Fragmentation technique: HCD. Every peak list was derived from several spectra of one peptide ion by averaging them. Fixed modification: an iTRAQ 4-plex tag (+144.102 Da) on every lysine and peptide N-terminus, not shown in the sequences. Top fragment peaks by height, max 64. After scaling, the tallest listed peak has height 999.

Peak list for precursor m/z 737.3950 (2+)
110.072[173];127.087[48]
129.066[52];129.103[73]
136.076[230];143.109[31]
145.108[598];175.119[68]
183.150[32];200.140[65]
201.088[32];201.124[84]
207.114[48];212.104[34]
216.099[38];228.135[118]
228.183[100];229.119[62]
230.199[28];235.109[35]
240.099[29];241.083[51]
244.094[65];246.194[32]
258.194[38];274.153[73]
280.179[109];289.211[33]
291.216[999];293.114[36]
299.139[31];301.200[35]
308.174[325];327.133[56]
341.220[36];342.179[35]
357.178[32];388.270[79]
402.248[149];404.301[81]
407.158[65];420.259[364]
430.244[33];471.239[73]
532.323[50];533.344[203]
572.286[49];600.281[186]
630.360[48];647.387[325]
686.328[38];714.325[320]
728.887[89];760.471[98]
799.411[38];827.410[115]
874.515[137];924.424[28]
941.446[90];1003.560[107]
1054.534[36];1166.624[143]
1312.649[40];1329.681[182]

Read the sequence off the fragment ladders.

With m/z 737.3950 and charge 2+, the precursor has a neutral mass of 1472.775 Da.

y ions read from the C-terminal end; the starting point is water plus a proton (19.018):
y1 291.216: +272.198 = K(+144.10)
y2 420.259: +129.043 = E
y3 533.344: +113.085 = L/I
y4 647.387: +114.043 = N
y5 760.471: +113.084 = L/I
y6 874.515: +114.044 = N
y7 1003.560: +129.045 = E
y8 1166.624: +163.064 = Y
Remaining mass between the last y ion and MH+: 307.16 = Y with the terminal +144.10

Series: b; read from: N-terminus; start: a proton (1.007):
b1 308.174: +307.167 = Y with the terminal +144.10
b2 471.239: +163.065 = Y
b3 600.281: +129.042 = E
b4 714.325: +114.044 = N
b5 827.410: +113.085 = L/I
b6 941.446: +114.036 = N
b7 1054.534: +113.088 = L/I
Mass difference, last b ion to MH+ minus H2O: 401.24 = a gap that fits E + K(+144.10) (order open)

YYENINIEK is the matched peptide, and its calculated mass is 1472.775 Da. Note that the steps do not separate L from I.

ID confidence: 0.99
Labelled peaks: 136.076 Imm-Y | 145.108 tag ion | 200.140 int(NI-CO) | 216.099 int(EN-CO) | 228.135 int(NI) | 244.094 int(EN) | 280.179 a1 | 291.216 y1 | 293.114 int(YE) | 308.174 b1 | 341.220 int(INI) | 342.179 int(NIN) | 357.178 int(ENI) | 402.248 y2-H2O | 407.158 int(YEN) | 420.259 y2 | 471.239 b2 | 533.344 y3 | 572.286 a3 | 600.281 b3 | 630.360 y4-NH3 | 647.387 y4 | 686.328 a4 | 714.325 b4 | 728.887 parent-NH3++ | 760.471 y5 | 799.411 a5 | 827.410 b5 | 874.515 y6 | 924.424 b6-NH3 | 941.446 b6 | 1003.560 y7 | 1054.534 b7 | 1166.624 y8